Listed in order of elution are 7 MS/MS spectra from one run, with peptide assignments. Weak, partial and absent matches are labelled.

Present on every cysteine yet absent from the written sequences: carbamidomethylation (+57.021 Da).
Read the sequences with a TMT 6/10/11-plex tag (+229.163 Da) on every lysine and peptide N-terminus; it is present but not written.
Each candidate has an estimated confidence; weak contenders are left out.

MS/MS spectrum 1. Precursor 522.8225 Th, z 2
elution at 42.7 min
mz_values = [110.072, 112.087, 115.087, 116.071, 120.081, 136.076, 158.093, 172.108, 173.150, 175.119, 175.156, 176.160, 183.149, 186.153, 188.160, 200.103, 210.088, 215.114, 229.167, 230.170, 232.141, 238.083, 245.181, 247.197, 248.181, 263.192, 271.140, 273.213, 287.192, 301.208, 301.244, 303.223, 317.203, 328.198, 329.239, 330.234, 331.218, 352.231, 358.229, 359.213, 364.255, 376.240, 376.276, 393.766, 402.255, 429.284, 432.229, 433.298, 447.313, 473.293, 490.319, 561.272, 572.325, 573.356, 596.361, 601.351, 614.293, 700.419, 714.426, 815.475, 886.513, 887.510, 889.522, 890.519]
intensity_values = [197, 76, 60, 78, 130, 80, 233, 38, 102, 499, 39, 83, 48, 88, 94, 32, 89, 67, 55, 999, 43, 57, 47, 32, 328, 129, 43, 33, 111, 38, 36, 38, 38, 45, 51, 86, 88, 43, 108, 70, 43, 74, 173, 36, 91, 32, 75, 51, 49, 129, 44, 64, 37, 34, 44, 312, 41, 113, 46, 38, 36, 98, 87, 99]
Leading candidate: TAAQVLGR, probability 95%
Elemental formula: C42[13C]4H82N13[15N]O13
Monoisotopic mass: 1043.6290 Da
Matched intensity: 45%
Backbone bonds with an ion: 7 of 7
Neutral mass: 1043.630 Da
Labelled peaks: 112.09 [R-NH3 immonium]; 158.09 [y1-NH3]; 175.12 [y1]; 215.11 [y2-NH3]; 230.17 [whole tag]; 232.14 [y2]; 271.14 [int. AAQ]; 303.22 [a1]; 328.20 [y3-NH3]; 331.22 [b1]; 402.26 [b2]; 473.29 [b3]; 573.36 [a4]; 601.35 [b4]; 700.42 [b5]; 714.43 [y7]

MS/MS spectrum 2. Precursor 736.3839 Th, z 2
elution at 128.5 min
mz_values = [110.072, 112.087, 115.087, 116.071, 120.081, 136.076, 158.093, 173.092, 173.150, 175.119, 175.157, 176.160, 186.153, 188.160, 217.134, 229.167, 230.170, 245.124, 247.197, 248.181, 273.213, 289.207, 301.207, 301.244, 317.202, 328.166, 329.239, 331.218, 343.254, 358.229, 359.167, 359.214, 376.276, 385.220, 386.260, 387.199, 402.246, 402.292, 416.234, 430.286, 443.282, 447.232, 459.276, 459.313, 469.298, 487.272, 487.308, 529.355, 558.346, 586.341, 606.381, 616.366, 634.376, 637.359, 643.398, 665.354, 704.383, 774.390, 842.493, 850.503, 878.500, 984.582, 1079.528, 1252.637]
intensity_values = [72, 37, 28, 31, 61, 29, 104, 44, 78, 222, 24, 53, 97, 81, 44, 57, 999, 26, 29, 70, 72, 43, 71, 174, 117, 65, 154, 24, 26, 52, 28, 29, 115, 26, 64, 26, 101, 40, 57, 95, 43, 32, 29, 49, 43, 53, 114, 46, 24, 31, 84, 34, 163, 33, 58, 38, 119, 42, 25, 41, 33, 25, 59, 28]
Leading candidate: VGTFPFM[Oxidation]ANSR, probability 90%
Elemental formula: C63[13C]4H103N16[15N]O18S
Monoisotopic mass: 1470.7492 Da
Matched intensity: 56%
Backbone bonds with an ion: 7 of 10
Protein: Dihydrolipoyl dehydrogenase (DLD1, R1FEK3)
Neutral mass: 1470.753 Da
Labelled peaks: 112.09 [R-NH3 immonium]; 120.08 [F immonium]; 158.09 [y1-NH3]; 175.12 [y1]; 230.17 [whole tag]; 245.12 [y2-NH3]; 301.24 [a1]; 329.24 [b1]; 359.17 [y3-NH3]; 386.26 [b2]; 447.23 [y4]; 459.31 [a3]; 469.30 [b3-H2O]; 487.31 [b3]; 606.38 [a4]; 616.37 [b4-H2O]; 634.38 [b4]; 704.38 [p-CH4SO++]; 774.39 [y7-CH4SO]; 850.50 [a6]; 878.50 [b6]; 1079.53 [y10-CH4SO]
Probably co-isolated: SLVNAQLDNLR, 2+, precursor 736.43. Ions: 402.25 [y3]; 430.29 [b2]; 529.36 [b3]; 643.40 [b4]; 842.49 [b6]

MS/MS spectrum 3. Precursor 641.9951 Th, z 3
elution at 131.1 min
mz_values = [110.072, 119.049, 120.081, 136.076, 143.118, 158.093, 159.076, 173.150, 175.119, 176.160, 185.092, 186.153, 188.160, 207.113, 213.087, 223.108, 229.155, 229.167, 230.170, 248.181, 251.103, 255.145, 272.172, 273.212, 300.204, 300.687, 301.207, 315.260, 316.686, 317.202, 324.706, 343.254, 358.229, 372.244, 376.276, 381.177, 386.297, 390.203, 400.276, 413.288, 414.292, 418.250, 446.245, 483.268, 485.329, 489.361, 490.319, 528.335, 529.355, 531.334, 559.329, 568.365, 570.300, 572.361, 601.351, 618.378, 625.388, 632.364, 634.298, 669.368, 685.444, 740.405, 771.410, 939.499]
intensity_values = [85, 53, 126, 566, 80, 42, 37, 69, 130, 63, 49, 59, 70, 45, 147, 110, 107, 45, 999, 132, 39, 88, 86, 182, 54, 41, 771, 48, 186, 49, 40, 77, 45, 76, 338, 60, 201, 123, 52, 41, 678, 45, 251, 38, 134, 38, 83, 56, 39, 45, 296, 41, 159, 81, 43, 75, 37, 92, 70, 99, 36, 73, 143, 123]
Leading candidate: SEIPDVSYAVSM[Oxidation]QPR, probability 85%
Elemental formula: C80[13C]4H135N20[15N]O28S
Monoisotopic mass: 1922.9611 Da
Matched intensity: 39%
Backbone bonds with an ion: 7 of 14
Protein: Uroporphyrinogen decarboxylase (UROD1, R1G0H9)
Neutral mass: 1922.963 Da
Labelled peaks: 136.08 [Y immonium]; 158.09 [y1-NH3]; 175.12 [y1]; 230.17 [whole tag]; 255.15 [y2-NH3]; 272.17 [y2]; 317.20 [b1]; 418.25 [a2]; 446.25 [b2]; 483.27 [y4-CH4SO]; 531.33 [a3]; 559.33 [b3]; 570.30 [y5-CH4SO]; 634.30 [y5]; 669.37 [y6-CH4SO]; 740.41 [y7-CH4SO]; 771.41 [b5]; 939.50 [b7-H2O]

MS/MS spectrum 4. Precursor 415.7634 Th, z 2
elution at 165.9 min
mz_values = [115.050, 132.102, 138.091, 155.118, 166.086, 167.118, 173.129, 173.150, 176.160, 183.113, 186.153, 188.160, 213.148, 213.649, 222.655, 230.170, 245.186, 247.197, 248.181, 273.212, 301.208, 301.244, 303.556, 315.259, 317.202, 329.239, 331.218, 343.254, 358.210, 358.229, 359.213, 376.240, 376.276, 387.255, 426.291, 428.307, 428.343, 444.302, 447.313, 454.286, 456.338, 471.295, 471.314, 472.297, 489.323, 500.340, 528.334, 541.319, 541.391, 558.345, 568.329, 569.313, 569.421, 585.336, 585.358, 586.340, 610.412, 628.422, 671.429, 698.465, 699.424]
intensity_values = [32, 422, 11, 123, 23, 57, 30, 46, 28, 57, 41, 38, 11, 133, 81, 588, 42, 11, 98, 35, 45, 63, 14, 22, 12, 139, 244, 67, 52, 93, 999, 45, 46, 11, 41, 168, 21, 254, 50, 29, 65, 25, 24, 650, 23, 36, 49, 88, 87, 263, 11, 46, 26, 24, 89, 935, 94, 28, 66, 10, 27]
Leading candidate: no peptide assigned
Neutral mass: 829.512 Da

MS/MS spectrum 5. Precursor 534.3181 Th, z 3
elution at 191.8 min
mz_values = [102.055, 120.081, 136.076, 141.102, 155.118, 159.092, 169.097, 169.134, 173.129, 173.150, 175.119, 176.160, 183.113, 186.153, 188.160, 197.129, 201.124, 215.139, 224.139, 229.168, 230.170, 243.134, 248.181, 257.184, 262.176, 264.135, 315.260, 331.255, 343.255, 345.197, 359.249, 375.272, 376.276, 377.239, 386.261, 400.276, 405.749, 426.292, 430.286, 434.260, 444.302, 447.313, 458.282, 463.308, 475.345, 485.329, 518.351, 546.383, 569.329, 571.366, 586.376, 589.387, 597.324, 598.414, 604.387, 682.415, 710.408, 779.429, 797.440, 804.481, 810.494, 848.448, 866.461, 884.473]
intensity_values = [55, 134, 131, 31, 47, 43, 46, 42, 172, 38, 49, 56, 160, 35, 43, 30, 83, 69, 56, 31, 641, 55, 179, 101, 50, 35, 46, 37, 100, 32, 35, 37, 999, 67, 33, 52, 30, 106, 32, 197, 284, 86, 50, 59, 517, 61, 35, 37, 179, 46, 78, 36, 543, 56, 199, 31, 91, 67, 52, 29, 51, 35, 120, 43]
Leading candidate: FGYLSSLEVK, probability 99%
Elemental formula: C70[13C]8H123N13[15N]2O20
Monoisotopic mass: 1599.9278 Da
Matched intensity: 67%
Backbone bonds with an ion: 9 of 9
Protein: Uncharacterized protein (EMIHUDRAFT_209479, R1C862)
Neutral mass: 1599.932 Da
Labelled peaks: 102.06 [E immonium]; 120.08 [F immonium]; 136.08 [Y immonium]; 173.13 [int. LS-CO]; 183.11 [int. LS-H2O]; 201.12 [int. LS]; 215.14 [int. LE-CO]; 230.17 [whole tag]; 243.13 [int. LE]; 359.25 [y1-NH3]; 376.28 [y1]; 377.24 [b1]; 434.26 [b2]; 475.35 [y2]; 569.33 [a3]; 586.38 [y3-H2O]; 597.32 [b3]; 604.39 [y3]; 682.42 [a4]; 710.41 [b4]; 779.43 [b5-H2O]; 797.44 [b5]; 866.46 [b6-H2O]; 884.47 [b6]

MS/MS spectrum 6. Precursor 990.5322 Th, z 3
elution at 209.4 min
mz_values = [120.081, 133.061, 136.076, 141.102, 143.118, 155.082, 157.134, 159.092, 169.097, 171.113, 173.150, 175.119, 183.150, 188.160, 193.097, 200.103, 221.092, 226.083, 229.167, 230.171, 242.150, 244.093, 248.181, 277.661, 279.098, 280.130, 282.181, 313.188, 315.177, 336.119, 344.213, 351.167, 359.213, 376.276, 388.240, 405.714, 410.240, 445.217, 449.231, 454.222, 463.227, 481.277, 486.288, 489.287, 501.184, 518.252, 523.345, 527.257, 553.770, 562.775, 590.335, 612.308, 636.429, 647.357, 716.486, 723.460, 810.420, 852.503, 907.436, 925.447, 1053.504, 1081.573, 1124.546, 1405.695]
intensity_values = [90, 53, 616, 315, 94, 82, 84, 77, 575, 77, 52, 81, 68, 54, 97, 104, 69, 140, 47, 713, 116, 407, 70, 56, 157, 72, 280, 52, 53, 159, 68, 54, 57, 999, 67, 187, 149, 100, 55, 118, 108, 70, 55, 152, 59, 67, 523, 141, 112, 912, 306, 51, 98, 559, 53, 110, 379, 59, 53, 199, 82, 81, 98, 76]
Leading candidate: unidentified
Neutral mass: 2968.575 Da

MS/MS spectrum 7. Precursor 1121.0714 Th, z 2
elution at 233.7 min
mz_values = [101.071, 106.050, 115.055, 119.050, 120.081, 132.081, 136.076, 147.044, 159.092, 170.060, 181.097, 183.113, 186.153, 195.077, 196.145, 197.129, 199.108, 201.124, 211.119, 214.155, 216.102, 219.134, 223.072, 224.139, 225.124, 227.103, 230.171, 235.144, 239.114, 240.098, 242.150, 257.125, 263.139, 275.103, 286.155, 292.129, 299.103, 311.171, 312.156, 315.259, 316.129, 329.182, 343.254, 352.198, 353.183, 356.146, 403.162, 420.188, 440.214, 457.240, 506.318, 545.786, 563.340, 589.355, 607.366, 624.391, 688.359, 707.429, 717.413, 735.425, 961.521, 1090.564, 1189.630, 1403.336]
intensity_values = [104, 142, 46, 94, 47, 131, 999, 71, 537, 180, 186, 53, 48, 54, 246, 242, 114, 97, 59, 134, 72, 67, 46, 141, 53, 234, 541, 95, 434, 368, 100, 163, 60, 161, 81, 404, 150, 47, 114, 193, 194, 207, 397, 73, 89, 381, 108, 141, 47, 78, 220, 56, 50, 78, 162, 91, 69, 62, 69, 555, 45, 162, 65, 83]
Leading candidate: no reliable match
Neutral mass: 2240.128 Da

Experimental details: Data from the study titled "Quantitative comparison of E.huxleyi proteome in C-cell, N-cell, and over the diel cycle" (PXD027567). Biological source: Emiliania huxleyi. Digestion enzyme: trypsin. The measurements used Q Exactive HF as the mass spectrometer and HCD for fragmentation.